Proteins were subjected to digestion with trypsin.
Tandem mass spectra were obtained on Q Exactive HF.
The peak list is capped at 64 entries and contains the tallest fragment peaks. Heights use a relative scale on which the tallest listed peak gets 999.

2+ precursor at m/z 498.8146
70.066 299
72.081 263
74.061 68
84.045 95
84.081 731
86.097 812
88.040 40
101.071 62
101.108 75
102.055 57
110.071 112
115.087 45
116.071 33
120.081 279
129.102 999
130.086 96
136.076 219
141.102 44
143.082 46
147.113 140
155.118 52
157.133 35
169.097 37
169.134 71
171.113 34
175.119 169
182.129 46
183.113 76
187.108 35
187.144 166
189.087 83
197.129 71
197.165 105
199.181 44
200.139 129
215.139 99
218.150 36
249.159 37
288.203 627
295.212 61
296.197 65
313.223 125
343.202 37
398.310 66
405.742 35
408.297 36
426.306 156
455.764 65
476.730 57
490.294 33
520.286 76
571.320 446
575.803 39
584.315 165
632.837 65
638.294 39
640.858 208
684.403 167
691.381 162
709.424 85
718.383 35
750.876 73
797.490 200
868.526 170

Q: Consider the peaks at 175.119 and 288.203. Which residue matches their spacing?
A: The gap amounts to 113.084; the matching residue is leucine or isoleucine (L/I) at residue mass 113.084.

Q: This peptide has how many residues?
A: The peptide has 9 residues.

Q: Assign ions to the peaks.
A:
86.097	imm. L/I
84.081	imm. K-NH3
288.203	y2
571.320	y5
70.066	imm. P
797.490	y7
868.526	y8
175.119	y1
684.403	y6
426.306	b4
200.139	b2
313.223	b3
709.424	b7
183.113	b2-NH3
101.108	a1
398.310	a4
296.197	b3-NH3
295.212	b3-H2O
182.129	b2-H2O
141.102	int(PA-CO)
88.040	imm. D
169.097	int(PA)
408.297	b4-H2O

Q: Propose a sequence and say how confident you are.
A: KAILPADLR (confident, 99%)

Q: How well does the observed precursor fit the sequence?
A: Error +1.9 ppm vs. calculated m/z 498.8137.